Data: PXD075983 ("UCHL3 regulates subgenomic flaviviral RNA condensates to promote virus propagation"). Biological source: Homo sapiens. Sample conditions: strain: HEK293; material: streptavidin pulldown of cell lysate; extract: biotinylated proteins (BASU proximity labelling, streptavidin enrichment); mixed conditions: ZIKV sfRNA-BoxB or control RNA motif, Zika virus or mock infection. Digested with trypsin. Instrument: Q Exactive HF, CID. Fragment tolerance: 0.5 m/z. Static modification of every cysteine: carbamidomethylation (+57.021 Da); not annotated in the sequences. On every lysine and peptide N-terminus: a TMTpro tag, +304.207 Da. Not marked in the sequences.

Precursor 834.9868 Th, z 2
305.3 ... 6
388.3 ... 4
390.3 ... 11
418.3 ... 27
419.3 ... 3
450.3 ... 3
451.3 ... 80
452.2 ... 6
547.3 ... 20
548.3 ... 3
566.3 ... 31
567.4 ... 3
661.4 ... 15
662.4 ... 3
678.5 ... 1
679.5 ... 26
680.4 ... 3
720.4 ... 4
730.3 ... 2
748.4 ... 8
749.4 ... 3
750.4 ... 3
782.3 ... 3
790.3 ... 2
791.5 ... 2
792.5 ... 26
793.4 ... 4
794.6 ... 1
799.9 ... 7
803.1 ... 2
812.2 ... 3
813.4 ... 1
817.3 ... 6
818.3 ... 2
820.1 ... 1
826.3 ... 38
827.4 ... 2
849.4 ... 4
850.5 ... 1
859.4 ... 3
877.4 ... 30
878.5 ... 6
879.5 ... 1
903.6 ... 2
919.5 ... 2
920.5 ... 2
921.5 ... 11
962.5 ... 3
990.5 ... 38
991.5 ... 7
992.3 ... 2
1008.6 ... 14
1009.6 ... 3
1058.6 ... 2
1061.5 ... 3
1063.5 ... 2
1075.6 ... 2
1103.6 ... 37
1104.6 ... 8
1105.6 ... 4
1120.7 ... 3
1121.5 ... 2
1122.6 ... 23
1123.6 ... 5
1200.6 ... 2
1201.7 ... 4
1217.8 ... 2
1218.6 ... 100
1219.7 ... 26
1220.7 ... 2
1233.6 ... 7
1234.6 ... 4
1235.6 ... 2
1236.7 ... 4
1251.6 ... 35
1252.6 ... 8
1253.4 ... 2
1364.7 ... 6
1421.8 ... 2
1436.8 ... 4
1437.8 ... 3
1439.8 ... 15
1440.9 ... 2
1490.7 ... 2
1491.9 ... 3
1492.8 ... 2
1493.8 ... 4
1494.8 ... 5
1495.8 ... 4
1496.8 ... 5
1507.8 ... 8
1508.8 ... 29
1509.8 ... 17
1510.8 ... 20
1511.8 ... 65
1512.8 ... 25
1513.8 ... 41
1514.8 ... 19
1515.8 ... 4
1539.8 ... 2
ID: IENSELLDK (near certain)
Modified residues: only the fixed ones
Formula: C61[13C]14H127N13[15N]4O24
Calculated monoisotopic mass: 1667.9591 Da
Mass error: -0.0 ppm
Intensity explained: 62%
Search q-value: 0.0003
Protein: Zinc finger CCCH-type antiviral protein 1 (ZC3HAV1, Q7Z2W4)
Residues: 762-770
Protein's organism: Homo sapiens
Order taken from the database: none
Fragment assignments:
* 390.3 = a1
* 418.3 = b1
* 419.3 = b1 M+1
* 451.3 = y1
* 452.2 = y1 M+1
* 547.3 = b2
* 566.3 = y2
* 567.4 = y2 M+1
* 661.4 = b3 or y3-H2O
* 679.5 = y3
* 680.4 = y3 M+1
* 720.4 = a4
* 748.4 = b4
* 749.4 = b4 M+1
* 792.5 = y4
* 793.4 = y4 M+1
* 826.3 = p-H2O++
* 859.4 = b5-H2O
* 877.4 = b5
* 878.5 = b5 M+1
* 903.6 = y5-H2O
* 921.5 = y5
* 962.5 = a6
* 990.5 = b6
* 1008.6 = y6
* 1009.6 = y6 M+1
* 1103.6 = b7
* 1122.6 = y7
* 1123.6 = y7 M+1
* 1200.6 = b8-H2O
* 1201.7 = b8-NH3
* 1218.6 = b8
* 1219.7 = b8 M+1
* 1233.6 = y8-H2O
* 1251.6 = y8
* 1252.6 = y8 M+1